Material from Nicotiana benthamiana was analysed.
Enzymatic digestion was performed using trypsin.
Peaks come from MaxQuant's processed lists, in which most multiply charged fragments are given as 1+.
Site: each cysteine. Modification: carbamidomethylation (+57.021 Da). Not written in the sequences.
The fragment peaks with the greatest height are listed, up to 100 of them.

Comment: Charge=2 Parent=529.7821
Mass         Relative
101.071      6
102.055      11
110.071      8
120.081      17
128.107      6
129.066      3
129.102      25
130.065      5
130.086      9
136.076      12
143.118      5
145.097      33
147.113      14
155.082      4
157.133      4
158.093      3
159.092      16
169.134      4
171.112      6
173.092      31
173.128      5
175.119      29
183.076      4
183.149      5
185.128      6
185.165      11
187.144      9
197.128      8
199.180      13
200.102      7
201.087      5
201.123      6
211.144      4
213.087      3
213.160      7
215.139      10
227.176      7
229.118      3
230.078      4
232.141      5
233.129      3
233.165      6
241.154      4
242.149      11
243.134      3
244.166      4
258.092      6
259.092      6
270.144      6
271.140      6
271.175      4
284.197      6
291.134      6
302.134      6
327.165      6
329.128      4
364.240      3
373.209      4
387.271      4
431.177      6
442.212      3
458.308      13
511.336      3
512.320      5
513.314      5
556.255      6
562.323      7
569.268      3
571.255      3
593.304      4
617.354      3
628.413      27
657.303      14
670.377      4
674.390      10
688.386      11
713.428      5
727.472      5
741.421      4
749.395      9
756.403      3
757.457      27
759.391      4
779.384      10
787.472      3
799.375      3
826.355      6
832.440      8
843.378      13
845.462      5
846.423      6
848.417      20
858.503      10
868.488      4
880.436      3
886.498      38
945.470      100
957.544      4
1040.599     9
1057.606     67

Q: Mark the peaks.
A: y1 147.113; y5 617.354; y6 688.386; y7 848.417; y8 945.470; b2 211.144; b4 442.212; y1-H2O 129.102; y1-NH3 130.086; y6-H2O 670.377; a2 183.149; E immonium 102.055

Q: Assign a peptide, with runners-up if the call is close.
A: IPCAIELDK - 99%

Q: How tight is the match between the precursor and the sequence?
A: Expected m/z 529.7812; deviation +1.8 ppm.

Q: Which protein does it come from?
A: Signal recognition particle 19 kDa protein (LOC104231426, A0A1U7WZB3, Nicotiana sylvestris), residues 54 to 62; it is shared, with other genes numbering 1.